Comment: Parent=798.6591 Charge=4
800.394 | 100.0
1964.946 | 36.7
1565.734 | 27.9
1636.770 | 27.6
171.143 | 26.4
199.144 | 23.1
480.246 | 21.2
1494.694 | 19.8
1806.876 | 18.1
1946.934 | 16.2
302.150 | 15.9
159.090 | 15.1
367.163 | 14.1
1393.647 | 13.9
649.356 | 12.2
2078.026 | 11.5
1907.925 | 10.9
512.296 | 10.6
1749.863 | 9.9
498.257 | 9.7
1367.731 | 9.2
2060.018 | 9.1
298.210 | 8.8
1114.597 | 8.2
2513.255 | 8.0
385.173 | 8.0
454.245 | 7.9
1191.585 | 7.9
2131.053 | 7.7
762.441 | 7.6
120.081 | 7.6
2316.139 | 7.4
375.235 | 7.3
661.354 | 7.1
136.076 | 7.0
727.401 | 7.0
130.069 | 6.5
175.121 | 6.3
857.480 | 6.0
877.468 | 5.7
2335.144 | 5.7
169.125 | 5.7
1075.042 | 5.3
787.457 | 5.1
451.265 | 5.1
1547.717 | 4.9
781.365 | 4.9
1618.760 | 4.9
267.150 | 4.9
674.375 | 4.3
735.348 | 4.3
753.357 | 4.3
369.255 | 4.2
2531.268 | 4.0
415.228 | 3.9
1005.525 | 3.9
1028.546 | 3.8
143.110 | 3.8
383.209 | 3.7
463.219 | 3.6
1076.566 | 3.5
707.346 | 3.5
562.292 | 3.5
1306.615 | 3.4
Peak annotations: 175.121 = y1 +R, 375.235 = y3 +SI, 512.296 = y4 +H, 649.356 = y5 +H, 762.441 = y6 +I, 877.468 = y7 +D, 1005.525 = y8 +Q, 1076.566 = y9 +A, 1191.585 = y10 +D, 1306.615 = y11 +D, 1393.647 = y12 +S, 1494.694 = y13 +T, 1565.734 = y14 +A, 1636.770 = y15 +A, 1749.863 = y16 +L, 1806.876 = y17 +G, 1907.925 = y18 +T, 1964.946 = y19 +G, 2078.026 = y20 +I, 1075.042 = y21²⁺ +A, 2335.144 = y22 +W, 2531.268 = y24 +PV, 199.144 = b2 +VV, 298.210 = b3 +V, 369.255 = b4 +A, 661.354 = b6 +YE, 857.480 = b8 +PV, 1114.597 = b10 +WA, 1547.717 = y14-H2O, 1618.760 = y15-H2O, 1946.934 = y19-H2O, 2060.018 = y20-H2O, 2131.053 = y21-H2O, 2513.255 = y24-H2O, 1367.731 = b13-H2O, 383.209 = internal PVW, 454.245 = internal PVWA, 463.219 = internal VAYE, 136.076 = imm. Y, 159.090 = imm. W
Top hit: VVVAYEPVWAIGTGLAATSDDAQDIHHSIR [very high, 99%]
Chemical formula: C142H219N39O45; Precursor mass error: +0.8 ppm; Neutral mass: 3190.607 Da

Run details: Protease used: trypsin.